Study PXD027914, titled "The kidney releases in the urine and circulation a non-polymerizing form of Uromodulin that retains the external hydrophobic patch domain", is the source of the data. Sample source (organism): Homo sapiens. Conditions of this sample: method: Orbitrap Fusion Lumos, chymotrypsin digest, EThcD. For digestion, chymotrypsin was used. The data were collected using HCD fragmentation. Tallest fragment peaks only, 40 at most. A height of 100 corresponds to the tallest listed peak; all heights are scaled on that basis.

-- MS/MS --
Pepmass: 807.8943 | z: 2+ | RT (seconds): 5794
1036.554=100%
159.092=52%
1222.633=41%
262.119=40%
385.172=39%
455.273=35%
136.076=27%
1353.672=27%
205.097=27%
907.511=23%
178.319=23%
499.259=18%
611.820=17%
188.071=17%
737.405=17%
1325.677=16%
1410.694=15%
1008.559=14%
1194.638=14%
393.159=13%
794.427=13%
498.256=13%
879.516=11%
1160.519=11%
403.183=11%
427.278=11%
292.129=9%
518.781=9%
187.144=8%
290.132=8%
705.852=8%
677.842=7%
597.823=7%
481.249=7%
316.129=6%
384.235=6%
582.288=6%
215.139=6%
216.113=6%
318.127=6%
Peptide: VRQAPGQGLEWMGW
Posterior probability: 0.99
Other possibilities: -
Modified residues: none | Chemical formula: C73H107N21O19S | Theoretical neutral mass: 1613.7773 Da | Precursor mass error: -2.0 ppm | Matched intensity: 73% | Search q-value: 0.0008 | Precursor neutral mass: 1613.774 Da
Matched peaks: y1 (205.097); y2 (262.119); y3 (393.159); y10 (1160.519); b3 (384.235); b4 (455.273); b7 (737.405); b8 (794.427); b9 (907.511); b10 (1036.554); b10++ (518.781); b11 (1222.633); b11++ (611.820); b12 (1353.672); b13 (1410.694); b13++ (705.852); a4 (427.278); a9 (879.516); a10 (1008.559); a11 (1194.638); a12 (1325.677); internal WM-CO (290.132); internal EW (316.129); internal WM (318.127); internal PGQGLE (582.288); imm. W (159.092)